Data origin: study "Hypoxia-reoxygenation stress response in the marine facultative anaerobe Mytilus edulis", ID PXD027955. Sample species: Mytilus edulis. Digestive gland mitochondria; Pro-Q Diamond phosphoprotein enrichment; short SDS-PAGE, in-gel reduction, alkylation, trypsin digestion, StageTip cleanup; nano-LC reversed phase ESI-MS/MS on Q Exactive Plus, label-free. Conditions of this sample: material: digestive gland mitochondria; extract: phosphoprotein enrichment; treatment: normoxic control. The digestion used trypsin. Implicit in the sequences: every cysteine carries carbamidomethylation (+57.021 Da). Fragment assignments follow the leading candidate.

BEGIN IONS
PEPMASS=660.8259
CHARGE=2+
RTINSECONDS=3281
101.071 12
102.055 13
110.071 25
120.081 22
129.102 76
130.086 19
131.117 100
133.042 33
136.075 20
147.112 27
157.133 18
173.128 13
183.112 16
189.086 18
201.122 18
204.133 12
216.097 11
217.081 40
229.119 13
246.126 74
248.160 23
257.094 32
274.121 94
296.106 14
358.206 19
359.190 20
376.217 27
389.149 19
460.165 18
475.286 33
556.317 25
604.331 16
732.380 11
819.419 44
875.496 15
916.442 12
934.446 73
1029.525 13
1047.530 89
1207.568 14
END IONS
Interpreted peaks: imm(Q) = 101.071; imm(E) = 102.055; y1-H2O+ = 129.102; y1-NH3+ = 130.086; imm(C(cam)) = 133.042; y1+ = 147.112; internal-LD-CO = 201.122; internal-SQ = 216.097; internal-LD = 229.119; a2+ = 246.126; y2+ = 248.160; b2+ = 274.121; y3-H2O+ = 358.206; y3-NH3+ = 359.190; y3+ = 376.217; internal-CLD = 389.149; internal-DSQE = 460.165; y4+ = 475.286; y5+ = 604.331; y6+ = 732.380; y7+ = 819.419; y8-H2O+ = 916.442; y8+ = 934.446; y9-H2O+ = 1029.525; y9+ = 1047.530; y10+ = 1207.568
Assignment: LCLDSQEVQTK
ID confidence: 0.99
Modifications: only the fixed ones
Error: -1.4 ppm
Bond coverage: 10 of 10
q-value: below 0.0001
Protein match: Polypeptide N-acetylgalactosaminyltransferase (MEDL_2919, A0A8S3PXW3)
Location: 557-567
Order not shown by the fragments: none